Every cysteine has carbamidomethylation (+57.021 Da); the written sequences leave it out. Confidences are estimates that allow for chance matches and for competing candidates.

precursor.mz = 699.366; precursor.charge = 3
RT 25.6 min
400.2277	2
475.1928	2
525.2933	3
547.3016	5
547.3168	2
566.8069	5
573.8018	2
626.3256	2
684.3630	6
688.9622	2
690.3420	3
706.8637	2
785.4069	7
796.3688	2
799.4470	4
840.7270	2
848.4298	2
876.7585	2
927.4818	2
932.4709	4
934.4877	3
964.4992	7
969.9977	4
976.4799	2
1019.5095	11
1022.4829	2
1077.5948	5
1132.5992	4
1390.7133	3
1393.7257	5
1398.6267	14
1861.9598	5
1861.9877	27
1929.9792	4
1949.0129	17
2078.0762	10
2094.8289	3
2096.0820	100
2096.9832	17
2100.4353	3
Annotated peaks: 547.3016 -> y4+, 684.3630 -> y5+, 785.4069 -> y6+, 932.4709 -> y7+, 1019.5095 -> y8+, 1132.5992 -> y9+, 566.8069 -> y9++, 1861.9877 -> y15+, 1949.0129 -> y16+, 964.4992 -> b8+, 1077.5948 -> b9+, 706.8637 -> b12++, 626.3256 -> y10-H2O++, 573.8018 -> b10-H2O++, 2096.0820 -> p+
Call: FSPERPLHLSFTHLVCR
Confidence: 0.99
Modified residues: only the fixed ones
Theoretical neutral mass: 2095.0785 Da
Share of listed intensity explained: 67%
Backbone bonds with an ion: 8 of 16
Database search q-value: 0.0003
Observed mass: 2095.076 Da
Termini: one end was not made by the enzyme

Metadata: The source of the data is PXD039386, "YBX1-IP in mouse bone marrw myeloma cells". Biological source: Mus musculus. The sample: material: bone marrow myeloma cells; treatment: immunoprecipitation with anti-YBX1 antibody; extract: YBX1 immunoprecipitate, in-gel trypsin digest. The proteins had been digested by trypsin. Setup: Q Exactive HF, CID.